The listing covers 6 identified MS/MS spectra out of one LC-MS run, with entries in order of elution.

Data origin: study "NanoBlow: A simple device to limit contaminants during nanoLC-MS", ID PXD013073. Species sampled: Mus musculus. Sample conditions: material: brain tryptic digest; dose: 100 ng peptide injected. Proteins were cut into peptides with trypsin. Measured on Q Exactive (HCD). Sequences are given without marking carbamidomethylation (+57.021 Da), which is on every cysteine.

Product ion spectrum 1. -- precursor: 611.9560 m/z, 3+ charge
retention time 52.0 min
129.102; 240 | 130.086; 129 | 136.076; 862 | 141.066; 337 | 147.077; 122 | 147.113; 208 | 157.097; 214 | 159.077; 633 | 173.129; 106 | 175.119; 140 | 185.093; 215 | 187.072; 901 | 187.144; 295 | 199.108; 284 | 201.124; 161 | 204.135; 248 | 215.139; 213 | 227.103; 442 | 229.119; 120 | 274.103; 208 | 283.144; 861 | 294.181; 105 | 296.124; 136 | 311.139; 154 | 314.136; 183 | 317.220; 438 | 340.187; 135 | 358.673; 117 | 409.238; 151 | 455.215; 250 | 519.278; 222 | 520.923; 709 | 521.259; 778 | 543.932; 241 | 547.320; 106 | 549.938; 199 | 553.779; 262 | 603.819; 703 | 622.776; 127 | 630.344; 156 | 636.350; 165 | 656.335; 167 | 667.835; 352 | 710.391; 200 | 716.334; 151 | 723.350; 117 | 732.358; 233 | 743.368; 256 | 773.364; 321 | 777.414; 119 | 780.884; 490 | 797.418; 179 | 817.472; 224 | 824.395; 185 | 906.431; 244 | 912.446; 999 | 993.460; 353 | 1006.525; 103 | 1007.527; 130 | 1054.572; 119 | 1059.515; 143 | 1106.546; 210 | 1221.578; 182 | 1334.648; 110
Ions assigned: 147.11: y1 +K, 204.14: y2 +G, 317.22: y3 +L, 519.28: y5 +SD, 656.34: y6 +H, 743.37: y7 +S, 906.43: y8 +Y, 993.46: y9 +S, 1106.55: y10 +L, 553.78: y10^2+, 1221.58: y11 +D, 1334.65: y12 +L, 667.84: y12^2+, 732.36: y13^2+ +E, 780.88: y14^2+ +P, 520.92: y14^3+, 824.40: y15^2+ +S, 549.94: y15^3+, 187.07: b2 +GE, 274.10: b3 +S, 129.10: y1-H2O, 130.09: y1-NH3, 723.35: y13-H2O^2+, 159.08: a2, 296.12: internal-ESP-H2O, 314.14: internal-ESP, 340.19: internal-PEL, 455.22: internal-PELD, 136.08: imm. Y, 521.26: y14^3+ M+1
Match: GESPELDLSYSHSDLGK
Certainty: 99%
Modifications: none | Share of listed intensity explained: 54% | Bond coverage: 14 of 16 | From protein: Myelin-associated glycoprotein (Mag, P20917) | Protein's organism: Mus musculus

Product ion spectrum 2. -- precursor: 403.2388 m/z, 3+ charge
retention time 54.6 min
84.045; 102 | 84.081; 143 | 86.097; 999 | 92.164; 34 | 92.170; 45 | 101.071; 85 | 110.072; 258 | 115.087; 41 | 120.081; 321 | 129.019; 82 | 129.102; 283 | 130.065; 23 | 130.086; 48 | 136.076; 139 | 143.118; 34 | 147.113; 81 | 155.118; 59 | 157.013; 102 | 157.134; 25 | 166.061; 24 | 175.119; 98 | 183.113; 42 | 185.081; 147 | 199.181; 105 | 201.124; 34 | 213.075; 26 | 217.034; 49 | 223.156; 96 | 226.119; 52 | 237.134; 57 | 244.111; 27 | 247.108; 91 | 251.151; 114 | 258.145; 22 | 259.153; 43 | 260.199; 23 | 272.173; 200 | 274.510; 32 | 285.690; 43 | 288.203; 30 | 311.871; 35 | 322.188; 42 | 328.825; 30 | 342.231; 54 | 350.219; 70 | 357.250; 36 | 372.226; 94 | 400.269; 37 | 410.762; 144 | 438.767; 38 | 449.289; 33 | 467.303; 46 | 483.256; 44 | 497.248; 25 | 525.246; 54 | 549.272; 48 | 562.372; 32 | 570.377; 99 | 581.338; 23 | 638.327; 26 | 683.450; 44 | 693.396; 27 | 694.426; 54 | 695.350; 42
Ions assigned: 175.12: y1 +R, 272.17: y2 +P, 400.27: y3 +K, 570.38: y5 +GL, 285.69: y5^2+, 683.45: y6 +I, 342.23: y6^2+, 410.76: y7^2+ +H, 467.30: y8^2+ +L, 311.87: y8^3+, 525.25: b4, 638.33: b5 +I, 695.35: b6 +G, 84.05: a1, 247.11: a2, 497.25: a4, 223.16: internal-LH-CO, 251.15: internal-LH, 84.08: imm. K-NH3, 86.10: imm. L/I, 101.07: imm. Q, 110.07: imm. H, 136.08: imm. Y
Match: [Gln->pyro-Glu]-QYLHIGLKPR
Certainty: 99%
Modifications: cyclisation to pyroglutamate on the N-terminus | Share of listed intensity explained: 55% | Bond coverage: 8 of 9 | From protein: Neuroligin-2 (Nlgn2, Q69ZK9) | Protein's organism: Mus musculus

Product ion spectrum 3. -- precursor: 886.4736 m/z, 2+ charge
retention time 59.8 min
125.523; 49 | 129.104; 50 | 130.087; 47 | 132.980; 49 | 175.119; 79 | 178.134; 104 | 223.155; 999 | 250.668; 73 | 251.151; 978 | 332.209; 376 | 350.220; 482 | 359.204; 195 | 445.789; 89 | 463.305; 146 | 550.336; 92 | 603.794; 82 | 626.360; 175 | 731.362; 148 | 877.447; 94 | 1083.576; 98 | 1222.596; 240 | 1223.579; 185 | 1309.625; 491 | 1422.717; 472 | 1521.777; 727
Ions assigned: 175.12: y1 +R, 359.20: y3 +PS, 626.36: y6 +PGL, 1222.60: y12, 1309.63: y13 +S, 1422.72: y14 +L, 1521.78: y15 +V, 251.15: b2 +HI, 350.22: b3 +V, 463.31: b4 +L, 550.34: b5 +S, 332.21: b3-H2O, 223.16: a2, 877.45: precursor-H2O^2+
Match: HIVLSGGSTMYPGLPSR
Certainty: 90%
Modifications: none | Share of listed intensity explained: 85% | Bond coverage: 7 of 16 | From protein: Actin-related protein 2 (Actr2, P61161) | Protein's organism: Mus musculus

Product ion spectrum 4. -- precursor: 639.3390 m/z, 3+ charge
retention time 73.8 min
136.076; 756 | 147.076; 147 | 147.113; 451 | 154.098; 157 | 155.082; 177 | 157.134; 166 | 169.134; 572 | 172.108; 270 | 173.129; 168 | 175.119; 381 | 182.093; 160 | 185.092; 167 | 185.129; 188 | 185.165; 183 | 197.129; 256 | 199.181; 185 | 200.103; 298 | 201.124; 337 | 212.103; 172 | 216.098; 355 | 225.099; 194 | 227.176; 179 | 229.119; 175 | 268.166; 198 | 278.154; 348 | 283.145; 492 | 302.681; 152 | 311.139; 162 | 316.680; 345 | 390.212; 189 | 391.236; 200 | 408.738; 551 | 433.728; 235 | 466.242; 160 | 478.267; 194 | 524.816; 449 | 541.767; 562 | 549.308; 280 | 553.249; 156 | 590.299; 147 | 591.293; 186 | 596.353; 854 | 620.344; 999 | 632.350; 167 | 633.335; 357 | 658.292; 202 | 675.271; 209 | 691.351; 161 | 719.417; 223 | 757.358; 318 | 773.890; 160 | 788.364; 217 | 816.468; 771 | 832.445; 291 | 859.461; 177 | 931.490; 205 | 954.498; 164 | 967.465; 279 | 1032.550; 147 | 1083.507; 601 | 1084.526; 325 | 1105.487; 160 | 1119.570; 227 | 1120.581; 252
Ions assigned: 147.11: y1 +K, 278.15: y2 +M, 391.24: y3 +I, 478.27: y4 +S, 549.31: y5 +A, 620.34: y6 +A, 719.42: y7 +V, 816.47: y8 +P, 408.74: y8^2+, 931.49: y9 +D, 466.24: y9^2+, 1032.55: y10 +T, 1119.57: y11 +S, 200.10: b2 +QA, 182.09: b2-H2O, 632.35: b6-H2O, 316.68: b6-H2O^2+, 390.21: b7-H2O^2+, 433.73: b8-H2O^2+, 1083.51: b10-NH3, 541.77: b10-H2O^2+, 590.30: b11-H2O^2+, 172.11: a2, 633.34: precursor-H2O^3+, 157.13: internal-AI-CO, 169.13: internal-PV-CO, 173.13: internal-LS-CO, 185.13: internal-AI, 197.13: internal-PV, 199.18: internal-IL-CO, 201.12: internal-LS, 225.10: internal-SH, 227.18: internal-IL, 268.17: internal-PVA, 1120.58: y11 M+1
Match: QAILSHFSTDPVAASIMK
Certainty: 99%
Modifications: none | Share of listed intensity explained: 58% | Bond coverage: 12 of 17 | From protein: UBX domain-containing protein 6 (Ubxn6, Q99PL6) | Protein's organism: Mus musculus

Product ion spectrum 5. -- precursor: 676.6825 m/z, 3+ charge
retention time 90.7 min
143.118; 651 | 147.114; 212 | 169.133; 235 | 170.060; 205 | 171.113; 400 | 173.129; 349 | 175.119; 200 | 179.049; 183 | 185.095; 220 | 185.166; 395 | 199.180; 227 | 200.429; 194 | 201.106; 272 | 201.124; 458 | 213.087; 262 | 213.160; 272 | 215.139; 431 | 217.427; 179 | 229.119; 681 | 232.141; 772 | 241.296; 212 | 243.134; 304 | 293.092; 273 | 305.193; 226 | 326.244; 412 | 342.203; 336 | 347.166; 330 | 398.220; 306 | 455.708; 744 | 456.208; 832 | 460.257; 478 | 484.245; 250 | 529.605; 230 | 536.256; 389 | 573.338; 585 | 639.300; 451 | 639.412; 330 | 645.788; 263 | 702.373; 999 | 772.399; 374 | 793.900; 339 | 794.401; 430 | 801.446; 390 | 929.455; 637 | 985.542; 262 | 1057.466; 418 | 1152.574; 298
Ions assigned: 175.12: y1 +R, 232.14: y2 +G, 347.17: y3 +D, 460.26: y4 +L, 573.34: y5 +L, 702.37: y6 +E, 801.45: y7 +V, 929.46: y16^2+, 171.11: b2 +GL, 143.12: a2, 342.20: internal-VEL
Match: GLPPSHTQFDFVELLDGR
Certainty: 90%
Modifications: none | Share of listed intensity explained: 32% | Bond coverage: 8 of 17 | From protein: Teneurin-4 (Tenm4, Q3UHK6) | Protein's organism: Mus musculus

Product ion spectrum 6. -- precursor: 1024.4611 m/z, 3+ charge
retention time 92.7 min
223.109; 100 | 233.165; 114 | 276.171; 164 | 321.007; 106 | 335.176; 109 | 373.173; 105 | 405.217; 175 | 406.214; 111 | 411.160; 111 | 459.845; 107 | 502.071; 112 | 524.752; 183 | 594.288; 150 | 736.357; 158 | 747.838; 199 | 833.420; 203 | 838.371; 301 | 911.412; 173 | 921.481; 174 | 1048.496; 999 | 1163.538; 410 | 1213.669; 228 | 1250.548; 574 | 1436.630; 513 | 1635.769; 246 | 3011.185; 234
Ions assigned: 594.29: y5, 838.37: y7 +ED, 1048.50: y9 +PL, 524.75: y9^2+, 1163.54: y10 +D, 1250.55: y11 +S, 1436.63: y12 +W, 276.17: b2 +FK, 405.22: b3 +E, 833.42: b7, 1635.77: b14, 911.41: b15^2+ +W, 373.17: y3-NH3
Match: FKEPPAYGPM[Oxidation]CDILWSDPLEDFGNEK
Certainty: 90%
Modifications: oxidation on M10 | Share of listed intensity explained: 69% | Bond coverage: 9 of 25 | From protein: Protein phosphatase 3 catalytic subunit alpha (Ppp3ca, P63328) | Protein's organism: Mus musculus